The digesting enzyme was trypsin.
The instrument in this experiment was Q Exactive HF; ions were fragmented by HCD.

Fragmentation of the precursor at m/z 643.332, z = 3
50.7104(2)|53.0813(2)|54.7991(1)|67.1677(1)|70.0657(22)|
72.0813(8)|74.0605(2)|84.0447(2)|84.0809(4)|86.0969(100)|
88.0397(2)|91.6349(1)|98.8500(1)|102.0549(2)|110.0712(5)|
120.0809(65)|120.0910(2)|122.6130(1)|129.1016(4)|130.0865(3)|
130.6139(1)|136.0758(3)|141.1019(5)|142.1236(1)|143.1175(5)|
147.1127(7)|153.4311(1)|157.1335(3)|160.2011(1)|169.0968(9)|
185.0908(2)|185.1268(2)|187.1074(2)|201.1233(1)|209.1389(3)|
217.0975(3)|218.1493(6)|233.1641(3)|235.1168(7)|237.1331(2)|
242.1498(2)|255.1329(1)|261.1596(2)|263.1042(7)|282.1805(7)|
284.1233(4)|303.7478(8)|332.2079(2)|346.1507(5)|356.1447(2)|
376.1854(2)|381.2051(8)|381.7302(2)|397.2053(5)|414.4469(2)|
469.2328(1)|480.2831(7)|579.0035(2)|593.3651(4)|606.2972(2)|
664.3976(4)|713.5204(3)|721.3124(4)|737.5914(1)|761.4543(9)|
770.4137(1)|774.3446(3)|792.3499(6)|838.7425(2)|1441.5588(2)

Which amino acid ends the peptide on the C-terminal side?
Lysine (K)

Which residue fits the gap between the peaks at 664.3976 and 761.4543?
The residue matching the gap of 97.0567 is proline (P), residue mass 97.0528.

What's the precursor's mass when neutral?
1926.974 Da. Working: subtract the proton mass 1.00728 from the m/z, then multiply by 3.

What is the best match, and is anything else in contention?
HPEEIDALFDPAIVYAK (prob. 0.99)

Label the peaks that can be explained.
y1 at 147.1127; y1(2+) at 74.0605; y2 at 218.1493; y4 at 480.2831; y5 at 593.3651; y6 at 664.3976; y7 at 761.4543; b2 at 235.1168; b6 at 721.3124; b7 at 792.3499; y1-18 at 129.1016; y1-17 at 130.0865; y2-17 at 201.1233; b3-18 at 346.1507; b7-18 at 774.3446; internal PA-28 at 141.1019; internal AL-28 at 157.1335; internal PA at 169.0968; internal AL at 185.1268; internal LF-28 at 233.1641; internal LF at 261.1596; internal FD at 263.1042; internal PAI at 282.1805; internal DPA at 284.1233; internal PEE at 356.1447; internal LFD at 376.1854; internal DPAI at 397.2053; imm P at 70.0657; imm V at 72.0813; imm E-18 at 84.0447; imm K-17 at 84.0809; imm L/I at 86.0969; imm D at 88.0397; imm E at 102.0549; imm H at 110.0712; imm F at 120.0809; imm Y at 136.0758

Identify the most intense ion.
m/z 86.0969 = imm L/I; the immonium ion of leucine or isoleucine.

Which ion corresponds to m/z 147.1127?
The ion y1 accounts for m/z 147.1127: the last residue (K), charge 1+.

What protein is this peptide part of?
Aminopeptidase (R53137_KAKDMLNK_01322, A0ABM9MZI2), residues 362 to 378 (shared; other genes: 1).